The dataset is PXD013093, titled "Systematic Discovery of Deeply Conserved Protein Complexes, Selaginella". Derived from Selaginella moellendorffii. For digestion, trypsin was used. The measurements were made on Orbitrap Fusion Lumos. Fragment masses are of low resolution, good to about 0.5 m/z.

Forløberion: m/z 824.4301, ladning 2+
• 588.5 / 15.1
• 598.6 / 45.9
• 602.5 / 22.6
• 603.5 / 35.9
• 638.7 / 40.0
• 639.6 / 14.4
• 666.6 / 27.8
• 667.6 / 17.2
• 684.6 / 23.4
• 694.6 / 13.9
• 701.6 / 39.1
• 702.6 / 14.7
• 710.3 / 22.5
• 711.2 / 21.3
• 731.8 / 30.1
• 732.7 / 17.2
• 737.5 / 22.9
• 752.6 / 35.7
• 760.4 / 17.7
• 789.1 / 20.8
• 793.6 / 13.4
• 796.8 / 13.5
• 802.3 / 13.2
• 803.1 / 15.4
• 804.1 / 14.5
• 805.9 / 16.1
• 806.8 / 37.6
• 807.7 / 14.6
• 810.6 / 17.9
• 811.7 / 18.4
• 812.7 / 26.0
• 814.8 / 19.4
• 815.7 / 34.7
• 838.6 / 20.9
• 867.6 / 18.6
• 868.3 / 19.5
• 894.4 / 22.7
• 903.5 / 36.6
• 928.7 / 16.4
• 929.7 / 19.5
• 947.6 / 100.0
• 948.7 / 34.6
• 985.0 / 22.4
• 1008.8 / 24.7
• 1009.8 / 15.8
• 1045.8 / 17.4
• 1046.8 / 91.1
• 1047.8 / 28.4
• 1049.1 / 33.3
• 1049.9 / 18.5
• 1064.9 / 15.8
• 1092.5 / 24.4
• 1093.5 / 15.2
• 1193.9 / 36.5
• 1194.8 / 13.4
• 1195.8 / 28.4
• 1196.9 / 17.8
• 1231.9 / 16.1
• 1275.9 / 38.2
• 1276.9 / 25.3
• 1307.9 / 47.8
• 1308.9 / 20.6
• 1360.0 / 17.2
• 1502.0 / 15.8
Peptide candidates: {"ININFVESQWQAAK": "99%"}
Mods: none
Formula: C75H114N20O22
Precursor error: +2.4 ppm
Explained intensity: 42%
Fragment ions:
• 588.5 / 15.1 "unknown"
• 598.6 / 45.9 "unknown"
• 602.5 / 22.6 "b5"
• 603.5 / 35.9 "y5"
• 638.7 / 40.0 "unknown"
• 639.6 / 14.4 "unknown"
• 666.6 / 27.8 "unknown"
• 667.6 / 17.2 "unknown"
• 684.6 / 23.4 "b6-NH3"
• 694.6 / 13.9 "unknown"
• 701.6 / 39.1 "b6"
• 702.6 / 14.7 "b6+i"
• 710.3 / 22.5 "unknown"
• 711.2 / 21.3 "unknown"
• 731.8 / 30.1 "y6"
• 732.7 / 17.2 "y6+i"
• 737.5 / 22.9 "unknown"
• 752.6 / 35.7 "unknown"
• 760.4 / 17.7 "unknown"
• 789.1 / 20.8 "unknown"
• 793.6 / 13.4 "unknown"
• 796.8 / 13.5 "unknown"
• 802.3 / 13.2 "unknown"
• 803.1 / 15.4 "unknown"
• 804.1 / 14.5 "unknown"
• 805.9 / 16.1 "unknown"
• 806.8 / 37.6 "unknown"
• 807.7 / 14.6 "unknown"
• 810.6 / 17.9 "unknown"
• 811.7 / 18.4 "unknown"
• 812.7 / 26.0 "b7-H2O"
• 814.8 / 19.4 "unknown"
• 815.7 / 34.7 "parent-H2O^2"
• 838.6 / 20.9 "unknown"
• 867.6 / 18.6 "unknown"
• 868.3 / 19.5 "unknown"
• 894.4 / 22.7 "unknown"
• 903.5 / 36.6 "unknown"
• 928.7 / 16.4 "unknown"
• 929.7 / 19.5 "unknown"
• 947.6 / 100.0 "y8"
• 948.7 / 34.6 "y8+i"
• 985.0 / 22.4 "unknown"
• 1008.8 / 24.7 "unknown"
• 1009.8 / 15.8 "unknown"
• 1045.8 / 17.4 "b9"
• 1046.8 / 91.1 "y9"
• 1047.8 / 28.4 "y9+i"
• 1049.1 / 33.3 "unknown"
• 1049.9 / 18.5 "unknown"
• 1064.9 / 15.8 "unknown"
• 1092.5 / 24.4 "unknown"
• 1093.5 / 15.2 "unknown"
• 1193.9 / 36.5 "y10"
• 1194.8 / 13.4 "y10+i"
• 1195.8 / 28.4 "unknown"
• 1196.9 / 17.8 "unknown"
• 1231.9 / 16.1 "b10"
• 1275.9 / 38.2 "unknown"
• 1276.9 / 25.3 "unknown"
• 1307.9 / 47.8 "y11"
• 1308.9 / 20.6 "y11+i"
• 1360.0 / 17.2 "b11"
• 1502.0 / 15.8 "b13"